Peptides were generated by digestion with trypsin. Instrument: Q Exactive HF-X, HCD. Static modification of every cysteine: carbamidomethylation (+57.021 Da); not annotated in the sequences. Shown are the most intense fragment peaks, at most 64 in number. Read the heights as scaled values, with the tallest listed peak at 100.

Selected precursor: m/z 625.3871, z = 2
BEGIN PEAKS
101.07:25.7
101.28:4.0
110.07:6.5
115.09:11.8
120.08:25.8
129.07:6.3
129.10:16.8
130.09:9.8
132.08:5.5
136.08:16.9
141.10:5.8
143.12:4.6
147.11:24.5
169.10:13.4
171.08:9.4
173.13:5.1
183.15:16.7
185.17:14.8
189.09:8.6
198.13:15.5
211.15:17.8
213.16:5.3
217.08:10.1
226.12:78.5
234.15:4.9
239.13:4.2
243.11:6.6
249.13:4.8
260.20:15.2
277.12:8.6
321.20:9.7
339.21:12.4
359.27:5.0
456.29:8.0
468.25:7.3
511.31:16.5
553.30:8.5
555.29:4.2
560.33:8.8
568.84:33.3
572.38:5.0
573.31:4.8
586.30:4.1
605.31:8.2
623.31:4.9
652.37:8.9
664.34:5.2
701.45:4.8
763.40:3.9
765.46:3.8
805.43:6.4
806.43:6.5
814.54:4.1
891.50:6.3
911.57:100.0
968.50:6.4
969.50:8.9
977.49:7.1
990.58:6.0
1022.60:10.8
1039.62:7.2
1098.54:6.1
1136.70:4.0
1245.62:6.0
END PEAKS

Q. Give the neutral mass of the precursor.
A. 1248.760 Da, found by subtracting 1.00728 from the m/z and multiplying the difference by 2.

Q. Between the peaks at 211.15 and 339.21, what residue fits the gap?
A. Observed 128.06, residue mass 128.06, matched to glutamine (Q).

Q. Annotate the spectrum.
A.
m/z 147.11: y1
m/z 260.20: y2
m/z 359.27: y3
m/z 572.38: y5
m/z 911.57: y8
m/z 456.29: y8 2+
m/z 1039.62: y9
m/z 568.84: y10 2+
m/z 211.15: b2
m/z 339.21: b3
m/z 891.50: b8
m/z 990.58: b9
m/z 129.10: y1-H2O
m/z 130.09: y1-NH3
m/z 1022.60: y9-NH3
m/z 511.31: y9-H2O 2+
m/z 560.33: y10-NH3 2+
m/z 321.20: b3-H2O
m/z 183.15: a2
m/z 185.17: internal-VL-CO
m/z 198.13: internal-PQ-CO
m/z 213.16: internal-VL
m/z 226.12: internal-PQ
m/z 553.30: internal-PLENV
m/z 652.37: internal-PLENVV
m/z 101.07: imm(Q)

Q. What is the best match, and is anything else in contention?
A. IPQPLENVVLK
How sure: near certain
Could also be: none
Likely also present: TDNQGLFEYSLHSFSK (3+, m/z 624.97): b2 217.08, y2 234.15, y4 468.25, y5 605.31, y7 805.43, y8 968.50